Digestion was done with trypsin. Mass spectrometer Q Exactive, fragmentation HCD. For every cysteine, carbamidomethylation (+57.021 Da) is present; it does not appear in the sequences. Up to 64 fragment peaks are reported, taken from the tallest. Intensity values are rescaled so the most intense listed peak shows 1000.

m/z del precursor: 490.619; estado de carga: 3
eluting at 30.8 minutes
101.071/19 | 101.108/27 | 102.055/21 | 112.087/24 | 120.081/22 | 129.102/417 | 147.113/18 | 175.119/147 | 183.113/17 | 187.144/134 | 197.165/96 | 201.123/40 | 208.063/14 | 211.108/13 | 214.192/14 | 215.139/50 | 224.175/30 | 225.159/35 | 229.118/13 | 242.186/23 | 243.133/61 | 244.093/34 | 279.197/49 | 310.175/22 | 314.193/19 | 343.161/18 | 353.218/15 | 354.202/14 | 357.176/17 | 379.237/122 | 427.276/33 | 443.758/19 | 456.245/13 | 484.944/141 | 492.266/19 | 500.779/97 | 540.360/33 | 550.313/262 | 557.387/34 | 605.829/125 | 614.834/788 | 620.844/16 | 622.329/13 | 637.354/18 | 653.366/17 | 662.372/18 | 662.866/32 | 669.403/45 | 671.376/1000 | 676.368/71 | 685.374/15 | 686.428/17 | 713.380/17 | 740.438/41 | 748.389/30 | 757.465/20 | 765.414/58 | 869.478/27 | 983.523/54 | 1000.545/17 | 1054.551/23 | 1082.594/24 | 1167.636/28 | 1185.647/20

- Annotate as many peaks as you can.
  y1 +R 175.119
y4 +LLR 557.387
y4++ 279.197
y5 +E 686.428
y6 +A 757.465
y6++ 379.237
y7++ +E 443.758
y8 +N 1000.545
y8++ 500.779
y9++ +V 550.313
y10++ +E 614.834
y11++ +L 671.376
b2 +KL 242.186
b6 713.380
y2-NH3 314.193
y3-NH3 427.276
y4-NH3 540.360
y5-NH3 669.403
y6-NH3 740.438
y7-NH3 869.478
y8-NH3 983.523
y8-NH3++ 492.266
y9-NH3 1082.594
y10-H2O++ 605.829
y11-H2O++ 662.372
y11-NH3++ 662.866
b2-H2O 224.175
b2-NH3 225.159
b3-H2O 353.218
b3-NH3 354.202
a1 101.108
a2 214.192
precursor-NH3+++ 484.944
internal EV-CO 201.123
internal EV-H2O 211.108
internal LE-CO 215.139
internal EV 229.118
internal LE 243.133
internal NE 244.093
internal EVN 343.161
internal LEVN 456.245
imm. E 102.055
imm. R-NH3 112.087

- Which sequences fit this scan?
  KLEVNEAELLRR
Conf.: 0.99

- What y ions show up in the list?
  y1, y4, y5, y6, y7, y8, y9, y10 and y11.

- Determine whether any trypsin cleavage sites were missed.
  Yes: after K1 and R11 (2 in all).

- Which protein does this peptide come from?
  Caveolae-associated protein 1 (CAVIN1, Q6NZI2), residues 137 to 148.

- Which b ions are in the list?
  b2 and b6.